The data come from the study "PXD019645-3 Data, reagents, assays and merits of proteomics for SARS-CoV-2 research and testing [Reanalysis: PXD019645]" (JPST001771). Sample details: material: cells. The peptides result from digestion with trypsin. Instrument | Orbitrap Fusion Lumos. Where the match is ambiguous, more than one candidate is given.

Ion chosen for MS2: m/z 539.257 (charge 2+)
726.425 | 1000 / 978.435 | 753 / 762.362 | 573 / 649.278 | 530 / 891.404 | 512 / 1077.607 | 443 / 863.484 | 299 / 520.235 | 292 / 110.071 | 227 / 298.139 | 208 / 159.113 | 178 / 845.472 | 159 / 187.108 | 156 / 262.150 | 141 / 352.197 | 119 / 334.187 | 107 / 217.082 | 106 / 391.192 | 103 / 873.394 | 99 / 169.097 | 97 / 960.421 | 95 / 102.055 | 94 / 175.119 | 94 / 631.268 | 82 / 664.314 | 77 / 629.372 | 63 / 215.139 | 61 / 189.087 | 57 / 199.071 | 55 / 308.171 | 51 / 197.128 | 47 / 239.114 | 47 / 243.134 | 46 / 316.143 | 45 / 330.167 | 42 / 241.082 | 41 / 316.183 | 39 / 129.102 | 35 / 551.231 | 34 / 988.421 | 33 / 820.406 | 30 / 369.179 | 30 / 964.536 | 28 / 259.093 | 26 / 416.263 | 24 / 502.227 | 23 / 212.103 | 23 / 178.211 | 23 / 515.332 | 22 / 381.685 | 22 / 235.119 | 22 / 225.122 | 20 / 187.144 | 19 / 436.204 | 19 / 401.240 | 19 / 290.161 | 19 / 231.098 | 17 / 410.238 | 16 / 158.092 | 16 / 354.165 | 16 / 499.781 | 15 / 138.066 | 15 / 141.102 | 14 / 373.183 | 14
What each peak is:
- y1, 175.12
- y2, 262.15
- y3, 391.19
- y4, 520.24
- y5, 649.28
- y6, 762.36
- y6^2, 381.69
- y7, 891.40
- y8, 978.44
- b2, 187.11
- y1-17, 158.09
- y3-18, 373.18
- y4-18, 502.23
- y5-18, 631.27
- y7-18, 873.39
- y8-18, 960.42
- b2-18, 169.10
- b3-18, 298.14
- a2, 159.11
- int. SE-28, 189.09
- int. SE-18, 199.07
- int. SE, 217.08
- int. EL-18, 225.12
- int. EE-28, 231.10
- int. EE-18, 241.08
- int. EL, 243.13
- int. EE, 259.09
- int. SEL, 330.17
- E immonium, 102.06
Peptide matches:
#1 VSELEEESR (prob. 99%)
PTMs: none | Formula: C43H72N12O20 | Monoisotopic mass: 1076.4986 Da
Probable second peptide in the scan: LTHPNVVAAR (2+, m/z 539.31): b2 215.14, b3 352.20, y4 416.26, y5 515.33, y6 629.37, y7 726.43, y8 863.48, y9 964.54